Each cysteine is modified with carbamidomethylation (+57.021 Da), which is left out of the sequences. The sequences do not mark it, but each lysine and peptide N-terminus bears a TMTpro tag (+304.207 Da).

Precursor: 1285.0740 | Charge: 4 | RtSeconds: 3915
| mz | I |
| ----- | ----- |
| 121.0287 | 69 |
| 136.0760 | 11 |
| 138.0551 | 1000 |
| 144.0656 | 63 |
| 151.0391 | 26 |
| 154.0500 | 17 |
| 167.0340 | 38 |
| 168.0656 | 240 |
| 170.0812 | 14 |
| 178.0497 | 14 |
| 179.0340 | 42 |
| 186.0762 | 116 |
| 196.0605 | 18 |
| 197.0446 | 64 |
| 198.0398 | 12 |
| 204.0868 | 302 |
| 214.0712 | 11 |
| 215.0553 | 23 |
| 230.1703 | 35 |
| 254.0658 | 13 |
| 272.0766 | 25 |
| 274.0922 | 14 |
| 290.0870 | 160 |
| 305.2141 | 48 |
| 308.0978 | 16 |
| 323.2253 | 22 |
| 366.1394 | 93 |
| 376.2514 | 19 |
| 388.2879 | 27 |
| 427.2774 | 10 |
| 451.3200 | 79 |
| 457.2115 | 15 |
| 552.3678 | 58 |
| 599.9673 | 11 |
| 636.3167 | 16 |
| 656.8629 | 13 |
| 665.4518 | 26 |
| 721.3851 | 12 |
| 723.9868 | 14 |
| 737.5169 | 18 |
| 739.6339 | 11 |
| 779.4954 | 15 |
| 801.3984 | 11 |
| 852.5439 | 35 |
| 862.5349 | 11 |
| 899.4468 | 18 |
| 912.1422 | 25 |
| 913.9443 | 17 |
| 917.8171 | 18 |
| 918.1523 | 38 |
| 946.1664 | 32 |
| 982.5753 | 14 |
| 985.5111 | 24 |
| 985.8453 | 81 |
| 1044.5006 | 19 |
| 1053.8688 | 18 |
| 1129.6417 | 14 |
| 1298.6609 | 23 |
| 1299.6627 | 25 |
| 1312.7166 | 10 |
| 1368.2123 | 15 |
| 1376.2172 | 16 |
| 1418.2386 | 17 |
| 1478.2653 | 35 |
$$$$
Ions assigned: 451.3200 (y1) | 552.3678 (y2) | 665.4518 (y3) | 779.4954 (y4) | 737.5169 (b1) | 852.5439 (b2) | 1312.7166 (b6) | 656.8629 (b6 2+) | 721.3851 (b7 2+) | 801.3984 (b8 2+) | 138.0551 (HexNAc fragment) | 144.0656 (HexNAc fragment) | 168.0656 (HexNAc-2H2O) | 186.0762 (HexNAc-H2O) | 204.0868 (HexNAc) | 366.1394 (HexHexNAc) | 917.8171 (Y0 3+) | 985.5111 (Y1 3+) | 1376.2172 (Y0 2+) | 305.2141 (whole tag) | 918.1523 (Y0 3+ 13C) | 985.8453 (Y1 3+ 13C)
Rank 1: KDTCAQECSHFNLTK carrying about 2385 Da of N-glycan of unsettled composition, taking the precursor as the M+1 isotope peak
Certainty: 0.90
Next best: -

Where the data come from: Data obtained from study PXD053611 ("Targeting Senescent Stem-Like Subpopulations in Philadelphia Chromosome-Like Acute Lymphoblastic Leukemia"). Taxonomy: Mus musculus. The study looks for mechanisms of therapeutic escape in CRLF2-rearranged Ph-like acute lymphoblastic leukemia patient-derived xenografts treated in vivo with the JAK inhibitor ruxolitinib. Leukemia cells harvested at five treatment timepoints from two xenograft models were combined in one TMT16 phosphoproteomics pool. The pool was fractionated, and each run is one fraction. Sample details: run type: fraction series; material: leukemia cells from xenograft; health: CRLF2-rearranged Ph-like B-cell acute lymphoblastic leukemia; treatment: ruxolitinib in vivo; extract: TiO2 phosphopeptide enrichment; mixed channels: ruxolitinib 0, 3, 7, 28, 56 days in two xenograft models; fraction: 16. The peptides come from proteins digested with trypsin. Spectra from Q Exactive HF, fragmentation method HCD.